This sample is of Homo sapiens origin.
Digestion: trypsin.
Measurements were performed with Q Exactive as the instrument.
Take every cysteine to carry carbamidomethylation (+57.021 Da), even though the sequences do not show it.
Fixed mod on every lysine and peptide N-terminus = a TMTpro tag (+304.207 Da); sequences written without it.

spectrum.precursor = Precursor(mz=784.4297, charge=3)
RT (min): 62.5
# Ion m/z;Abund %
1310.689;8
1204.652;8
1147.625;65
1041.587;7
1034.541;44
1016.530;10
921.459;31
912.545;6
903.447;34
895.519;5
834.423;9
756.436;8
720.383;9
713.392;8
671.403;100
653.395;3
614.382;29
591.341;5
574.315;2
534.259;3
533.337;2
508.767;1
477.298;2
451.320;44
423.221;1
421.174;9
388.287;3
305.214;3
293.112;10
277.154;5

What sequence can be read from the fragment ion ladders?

Precursor neutral mass is 2350.267 Da (m/z 784.4297, charge state 3+).

We read the y series from the C-terminus, starting from water plus a proton (19.018):
y1 451.320: +432.302 = K(+304.21)
y2 614.382: +163.062 = Y
y3 671.403: +57.021 = G
y5 912.545: +241.142 = possibly L/I + Q (order not shown)
y6 1041.587: +129.042 = E
y7 1204.652: +163.065 = Y
Spacing between the final y ion and MH+: 1146.62 = a gap, left open

b series read N-terminus first; origin at a proton (1.007):
b2 477.298: +476.291 = possibly A + T, after taking off the terminal +304.21 (order not shown)
b3 591.341: +114.043 = N
b4 720.383: +129.042 = E
b(n) 834.423: +114.040 = a mass that would fit N, or G + G
b(n) 921.459: +87.036 = S
b(n) 1034.541: +113.082 = L/I
b(n) 1147.625: +113.084 = L/I
b(n) 1310.689: +163.064 = Y

Combined: [476.291 Da]NE[114.040 Da]SLLYE[241.142 Da]GYK. These steps give only the mass of each gap. Each L may be isoleucine.

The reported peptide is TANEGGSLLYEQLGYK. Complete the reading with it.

476.291 Da is (tmtpro)-TA, whose residues add up to 476.292.
114.040 Da is GG, whose residues add up to 114.043.
241.142 Da is QL, whose residues add up to 241.143.
Peptide mass: 2350.267 Da (calculated).

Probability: 0.99
Explained peaks: int. LY at 277.154, int. YE at 293.112, whole tag at 305.214, y1+ at 451.320, b2+ at 477.298, int. LYEQ at 534.259, b3-NH3+ at 574.315, b3+ at 591.341, y2+ at 614.382, y3-H2O+ at 653.395, y3+ at 671.403, b4+ at 720.383, b6+ at 834.423, y5-NH3+ at 895.519, b7-H2O+ at 903.447, y5+ at 912.545, b7+ at 921.459, b8-H2O+ at 1016.530, b8+ at 1034.541, y6+ at 1041.587, b9+ at 1147.625, y7+ at 1204.652, b10+ at 1310.689